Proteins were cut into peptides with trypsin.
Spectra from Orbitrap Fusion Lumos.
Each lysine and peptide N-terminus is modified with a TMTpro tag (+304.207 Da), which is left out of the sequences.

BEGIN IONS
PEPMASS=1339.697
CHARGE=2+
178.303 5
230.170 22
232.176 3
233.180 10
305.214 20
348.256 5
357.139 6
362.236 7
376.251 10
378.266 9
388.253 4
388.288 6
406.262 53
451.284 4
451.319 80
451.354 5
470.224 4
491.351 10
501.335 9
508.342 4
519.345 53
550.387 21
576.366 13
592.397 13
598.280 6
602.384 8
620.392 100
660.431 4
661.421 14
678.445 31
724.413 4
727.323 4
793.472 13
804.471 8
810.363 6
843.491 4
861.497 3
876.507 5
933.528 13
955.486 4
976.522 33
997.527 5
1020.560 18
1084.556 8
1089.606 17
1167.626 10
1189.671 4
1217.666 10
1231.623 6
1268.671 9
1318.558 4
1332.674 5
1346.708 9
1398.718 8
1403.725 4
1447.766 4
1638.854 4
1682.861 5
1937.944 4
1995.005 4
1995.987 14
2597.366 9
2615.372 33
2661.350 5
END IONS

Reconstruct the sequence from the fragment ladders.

Since the precursor at m/z 1339.697 has charge 2+, its neutral mass is 2677.379 Da.

Series: y; read from: C-terminus; start: water plus a proton (19.018):
y1 451.319: +432.301 = K(+304.21)
y2 550.387: +99.068 = V
y3 678.445: +128.058 = Q
y4 793.472: +115.027 = D
y6 997.527: +204.055 = a gap that may be C + T, or G + M(+15.99) (this step gives no order)
y7 1084.556: +87.029 = S
y8 1231.623: +147.067 = F
y9 1332.674: +101.051 = T
From the final y ion to the whole peptide (MH+): 1345.71 = an unread stretch

b series, read from the N-terminus, starting from a proton (1.007):
b1 406.262: +405.255 = T with the terminal +304.21
b2 519.345: +113.083 = L/I
b3 620.392: +101.047 = T
b5 804.471: +184.079 = a gap that may be P + S (this step gives no order)
b6 861.497: +57.026 = G
b7 976.522: +115.025 = D
b8 1089.606: +113.084 = L/I
b9 1217.666: +128.060 = Q
b10 1346.708: +129.042 = E
b11 1447.766: +101.058 = T

So far the sequence reads TLT(184.079 Da)GDLQETFS(204.055 Da)DQVK, with masses in place of the unread parts. Any L could be I.

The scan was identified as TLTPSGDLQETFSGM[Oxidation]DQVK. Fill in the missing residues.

Gap 184.079 -> PS (184.085)
Gap 204.055 -> GM[Oxidation] (204.057)
Its calculated mass is 2677.377 Da, and the precursor gives 2677.379.

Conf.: confident, 99%
Peak labels:
305.214 → intact tag
357.139 → int. PSGD
378.266 → a1
406.262 → b1
451.319 → y1
470.224 → int. PSGDL
491.351 → a2
501.335 → b2-H2O
519.345 → b2
550.387 → y2
592.397 → a3
598.280 → int. PSGDLQ
602.384 → b3-H2O
620.392 → b3
660.431 → y3-H2O
661.421 → y3-NH3
678.445 → y3
793.472 → y4
804.471 → b5
843.491 → b6-H2O
861.497 → b6
876.507 → y5-CH4SO
933.528 → y6-CH4SO
976.522 → b7
997.527 → y6
1020.560 → y7-CH4SO
1084.556 → y7
1089.606 → b8
1167.626 → y8-CH4SO
1189.671 → a9
1217.666 → b9
1231.623 → y8
1268.671 → y9-CH4SO
1332.674 → y9
1346.708 → b10
1447.766 → b11
1638.854 → y12-CH4SO
1995.005 → y16-CH4SO